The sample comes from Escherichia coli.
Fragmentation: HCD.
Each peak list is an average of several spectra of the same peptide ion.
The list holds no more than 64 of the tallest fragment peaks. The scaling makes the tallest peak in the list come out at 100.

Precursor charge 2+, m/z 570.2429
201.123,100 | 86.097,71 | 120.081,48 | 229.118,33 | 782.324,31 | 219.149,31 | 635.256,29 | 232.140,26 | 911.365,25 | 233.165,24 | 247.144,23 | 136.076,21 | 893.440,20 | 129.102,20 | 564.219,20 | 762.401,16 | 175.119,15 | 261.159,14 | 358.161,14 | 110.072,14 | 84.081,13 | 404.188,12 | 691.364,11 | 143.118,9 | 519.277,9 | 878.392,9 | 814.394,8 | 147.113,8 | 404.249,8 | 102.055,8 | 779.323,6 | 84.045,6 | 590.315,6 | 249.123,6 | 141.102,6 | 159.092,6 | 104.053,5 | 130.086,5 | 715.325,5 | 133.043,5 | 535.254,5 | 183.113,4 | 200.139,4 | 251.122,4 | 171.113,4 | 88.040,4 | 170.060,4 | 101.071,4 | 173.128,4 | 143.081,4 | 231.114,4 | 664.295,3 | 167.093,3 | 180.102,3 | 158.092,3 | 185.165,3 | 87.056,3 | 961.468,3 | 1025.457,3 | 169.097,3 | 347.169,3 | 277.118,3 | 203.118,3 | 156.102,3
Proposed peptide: DIEFAC[Carbamidomethyl]GDGR (confidence 99%)
Formula: C46H70N14O18S
Stretches of unproven order: D1-I2
Annotation: 175.119 y(1), 232.140 y(2), 347.169 y(3), 404.188 y(4), 564.219 y(5), 635.256 y(6), 782.324 y(7), 911.365 y(8), 229.118 b(2), 358.161 b(3), 158.092 y(1)-NH3, 88.040 a(1), 201.123 a(2), 249.123 internal EF-CO, 277.118 internal EF, 84.045 E-H2O immonium, 86.097 L/I immonium, 102.055 E immonium, 120.081 F immonium, 133.043 C(cam) immonium